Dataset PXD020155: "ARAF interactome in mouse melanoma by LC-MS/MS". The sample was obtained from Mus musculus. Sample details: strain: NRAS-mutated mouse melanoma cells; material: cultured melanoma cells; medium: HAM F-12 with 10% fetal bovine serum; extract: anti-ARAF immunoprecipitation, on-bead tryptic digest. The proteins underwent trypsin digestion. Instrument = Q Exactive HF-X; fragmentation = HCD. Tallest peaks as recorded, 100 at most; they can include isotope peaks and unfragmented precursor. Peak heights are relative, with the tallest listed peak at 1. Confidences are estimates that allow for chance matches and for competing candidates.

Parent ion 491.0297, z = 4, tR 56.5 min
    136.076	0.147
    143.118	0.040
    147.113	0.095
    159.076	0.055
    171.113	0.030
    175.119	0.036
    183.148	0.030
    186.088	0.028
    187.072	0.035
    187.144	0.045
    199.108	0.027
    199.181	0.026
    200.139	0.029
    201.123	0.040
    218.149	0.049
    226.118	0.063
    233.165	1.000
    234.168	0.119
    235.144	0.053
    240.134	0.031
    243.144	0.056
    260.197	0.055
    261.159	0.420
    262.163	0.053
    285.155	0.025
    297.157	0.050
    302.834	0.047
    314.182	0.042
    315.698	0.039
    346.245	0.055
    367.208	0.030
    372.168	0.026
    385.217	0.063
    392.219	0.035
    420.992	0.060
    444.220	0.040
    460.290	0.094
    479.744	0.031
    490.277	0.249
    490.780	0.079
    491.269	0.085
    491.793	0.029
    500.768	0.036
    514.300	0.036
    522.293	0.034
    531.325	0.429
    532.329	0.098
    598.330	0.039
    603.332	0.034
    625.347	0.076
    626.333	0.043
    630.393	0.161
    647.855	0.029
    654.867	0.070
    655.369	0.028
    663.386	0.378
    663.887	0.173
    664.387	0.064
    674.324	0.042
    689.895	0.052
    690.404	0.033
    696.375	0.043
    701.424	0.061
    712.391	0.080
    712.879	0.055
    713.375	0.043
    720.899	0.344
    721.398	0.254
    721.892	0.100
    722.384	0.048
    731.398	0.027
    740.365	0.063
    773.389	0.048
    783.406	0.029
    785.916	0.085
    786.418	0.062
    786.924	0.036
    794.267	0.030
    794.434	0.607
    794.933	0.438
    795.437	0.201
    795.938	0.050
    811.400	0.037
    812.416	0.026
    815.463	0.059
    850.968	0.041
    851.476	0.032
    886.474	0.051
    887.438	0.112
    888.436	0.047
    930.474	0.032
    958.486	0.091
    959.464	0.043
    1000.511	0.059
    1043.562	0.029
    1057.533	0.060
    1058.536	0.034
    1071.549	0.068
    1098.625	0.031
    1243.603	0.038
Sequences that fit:
* IFIFDARPSVNAVANKAK, secure, 99%
Elemental formula: C90H145N25O24 | Calculated monoisotopic mass: 1960.0894 Da | Mass error: +0.1 ppm | Intensity explained: 67% | Bond coverage: 12 of 17 | Protein match: Phosphatidylinositol-3,5-bisphosphate 3-phosphatase MTMR2 (Mtmr2, Q9Z2D1) | Protein positions: 316-333 | Neutral mass: 1960.090 Da
Fragment assignments: 147.113 = y1 +K | 218.149 = y2 +A | 346.245 = y3 +K | 460.290 = y4 +N | 531.325 = y5 +A | 630.393 = y6 +V | 315.698 = y6^2+ | 701.424 = y7 +A | 1098.625 = y11 | 663.386 = y13^2+ +AR | 720.899 = y14^2+ +D | 794.434 = y15^2+ +F | 850.968 = y16^2+ +I | 261.159 = b2 +IF | 200.139 = y2-18 | 201.123 = y2-17 | 514.300 = y5-17 | 654.867 = y13-17^2+ | 712.391 = y14-17^2+ | 785.916 = y15-17^2+ | 233.165 = a2 | 143.118 = int AV-28 | 159.076 = int DA-28 | 171.113 = int AV | 186.088 = int NA | 187.072 = int DA | 243.144 = int NK | 285.155 = int VNA | 314.182 = int ANK | 385.217 = int ANKA | 234.168 = a2 isotope | 262.163 = b2 isotope | 532.329 = y5 isotope | 655.369 = y13-17^2+ isotope | 663.887 = y13^2+ isotope | 664.387 = y13^2+ 2nd isotope | 721.398 = y14^2+ isotope | 786.418 = y15-17^2+ isotope | 786.924 = y15-17^2+ 2nd isotope | 794.933 = y15^2+ isotope | 795.437 = y15^2+ 2nd isotope | 795.938 = y15^2+ 3rd isotope | 851.476 = y16^2+ isotope